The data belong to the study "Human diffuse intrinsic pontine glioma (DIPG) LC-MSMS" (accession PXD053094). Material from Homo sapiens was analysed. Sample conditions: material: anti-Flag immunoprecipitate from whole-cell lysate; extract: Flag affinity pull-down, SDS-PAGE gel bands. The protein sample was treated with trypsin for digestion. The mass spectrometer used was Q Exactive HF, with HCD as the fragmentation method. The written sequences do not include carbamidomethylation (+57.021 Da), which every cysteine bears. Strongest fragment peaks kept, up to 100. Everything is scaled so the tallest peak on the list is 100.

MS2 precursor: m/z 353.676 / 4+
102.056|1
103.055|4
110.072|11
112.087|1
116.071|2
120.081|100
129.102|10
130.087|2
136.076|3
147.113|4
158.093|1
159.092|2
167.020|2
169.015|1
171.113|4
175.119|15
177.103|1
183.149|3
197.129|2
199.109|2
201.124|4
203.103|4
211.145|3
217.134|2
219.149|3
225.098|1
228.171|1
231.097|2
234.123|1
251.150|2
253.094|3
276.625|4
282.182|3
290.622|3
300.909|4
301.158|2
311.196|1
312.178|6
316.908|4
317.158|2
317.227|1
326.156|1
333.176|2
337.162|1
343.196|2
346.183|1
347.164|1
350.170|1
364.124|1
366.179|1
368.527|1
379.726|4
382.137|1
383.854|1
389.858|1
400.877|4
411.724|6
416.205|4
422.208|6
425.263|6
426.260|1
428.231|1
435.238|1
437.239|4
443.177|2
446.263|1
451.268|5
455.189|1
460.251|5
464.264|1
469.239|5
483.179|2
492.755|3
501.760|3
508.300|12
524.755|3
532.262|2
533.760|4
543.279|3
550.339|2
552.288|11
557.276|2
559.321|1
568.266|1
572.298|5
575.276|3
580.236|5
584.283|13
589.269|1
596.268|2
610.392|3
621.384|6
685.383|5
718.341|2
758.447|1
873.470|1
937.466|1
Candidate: FPTEDHLM[Oxidation]IHR
Confidence in the match: 0.99
Mods: oxidation on M8 | Calculated mass: 1410.6714 Da | Share of listed intensity explained: 69% | Bonds covered: 10 of 10 | From protein: Cyclic AMP-responsive element-binding protein 5 (CREB5, Q02930) | Residues: 27-37 | Neutral mass: 1410.675 Da | Stretches of unproven order: none
Assignments:
175.119,y1
312.178,y2
425.263,y3
572.298,y4
685.383,y5
343.196,y5^2
411.724,y6^2
937.466,y7
469.239,y7^2
533.760,y8^2
584.283,y9^2
389.858,y9^3
422.208,y10^3
316.908,y10^4
158.093,y1-NH3
508.300,y4-CH4SO
621.384,y5-CH4SO
311.196,y5-CH4SO^2
758.447,y6-CH4SO
379.726,y6-CH4SO^2
873.470,y7-CH4SO
437.239,y7-CH4SO^2
501.760,y8-CH4SO^2
524.755,y8-H2O^2
552.288,y9-CH4SO^2
575.276,y9-H2O^2
217.134,a2
171.113,internal PT-CO
199.109,internal PT
203.103,internal TE-CO
225.098,internal DH-CO
231.097,internal TE
251.150,internal HL
253.094,internal DH
364.124,internal EDH-H2O
366.179,internal DHL
382.137,internal EDH
443.177,internal PTED
580.236,internal PTEDH
102.056,imm. E
110.072,imm. H
112.087,imm. R-NH3
120.081,imm. F
317.158,y10^4 iso1